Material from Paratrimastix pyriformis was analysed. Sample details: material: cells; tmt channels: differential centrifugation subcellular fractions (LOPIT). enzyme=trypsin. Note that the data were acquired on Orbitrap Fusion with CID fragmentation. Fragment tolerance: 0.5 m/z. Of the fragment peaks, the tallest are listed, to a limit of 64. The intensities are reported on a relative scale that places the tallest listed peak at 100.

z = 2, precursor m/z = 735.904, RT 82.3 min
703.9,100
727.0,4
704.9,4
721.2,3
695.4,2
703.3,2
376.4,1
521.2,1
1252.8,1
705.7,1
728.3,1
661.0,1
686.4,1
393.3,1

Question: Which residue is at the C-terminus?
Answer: Lysine [K].

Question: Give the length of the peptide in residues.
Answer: Its length is 8 residues.

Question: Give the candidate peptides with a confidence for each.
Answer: [TMT6plex]-YQAEM[Oxidation]NLK[TMT6plex]
Reliability: near certain
Other possibilities: none found

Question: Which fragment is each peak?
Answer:
m/z 727.0: parent-H2O++
m/z 721.2: b4+
m/z 376.4: y1+
m/z 393.3: b1+

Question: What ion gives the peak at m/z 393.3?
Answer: The peak at m/z 393.3 is the ion b1+, which here means the first residue (Y), charge 1+.

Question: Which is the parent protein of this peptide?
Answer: 60S ribosomal protein RL27 (PAPYR_1098, A0ABQ8UVH3), residues 84 to 91.

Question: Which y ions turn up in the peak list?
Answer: y1.